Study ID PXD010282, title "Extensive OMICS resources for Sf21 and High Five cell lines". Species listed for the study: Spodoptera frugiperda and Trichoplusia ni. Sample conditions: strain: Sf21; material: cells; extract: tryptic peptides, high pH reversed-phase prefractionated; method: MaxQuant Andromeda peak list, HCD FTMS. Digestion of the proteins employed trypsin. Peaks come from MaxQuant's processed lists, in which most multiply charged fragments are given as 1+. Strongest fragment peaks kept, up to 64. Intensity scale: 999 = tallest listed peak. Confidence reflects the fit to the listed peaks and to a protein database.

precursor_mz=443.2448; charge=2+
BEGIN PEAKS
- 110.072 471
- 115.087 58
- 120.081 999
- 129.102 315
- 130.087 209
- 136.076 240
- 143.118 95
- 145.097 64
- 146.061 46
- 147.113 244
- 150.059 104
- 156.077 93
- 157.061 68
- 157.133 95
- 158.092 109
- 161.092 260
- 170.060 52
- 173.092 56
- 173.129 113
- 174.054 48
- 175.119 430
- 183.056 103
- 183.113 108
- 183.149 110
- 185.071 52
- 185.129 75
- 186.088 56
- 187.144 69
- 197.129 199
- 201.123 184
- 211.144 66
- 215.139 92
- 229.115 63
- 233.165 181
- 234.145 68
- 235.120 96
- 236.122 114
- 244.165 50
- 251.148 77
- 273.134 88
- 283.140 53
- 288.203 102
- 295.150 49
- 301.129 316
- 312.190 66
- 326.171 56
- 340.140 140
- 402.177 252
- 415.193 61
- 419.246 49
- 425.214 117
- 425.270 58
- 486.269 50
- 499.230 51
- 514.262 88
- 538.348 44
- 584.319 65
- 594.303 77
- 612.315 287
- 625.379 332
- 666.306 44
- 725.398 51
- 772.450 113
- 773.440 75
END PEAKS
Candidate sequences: {"HYTPLLAA": "good, 95%"}
Mods: none; Calculated mass: 884.4756 Da; Explained intensity: 26%; Precursor neutral mass: 884.475 Da
Assignments: 110.072 [imm H], 136.076 [imm Y], 161.092 [y2], 273.134 [a2], 301.129 [b2], 312.190 [internal TPL], 402.177 [b3], 499.230 [b4], 584.319 [a5], 594.303 [b5-H2O], 612.315 [b5], 725.398 [b6]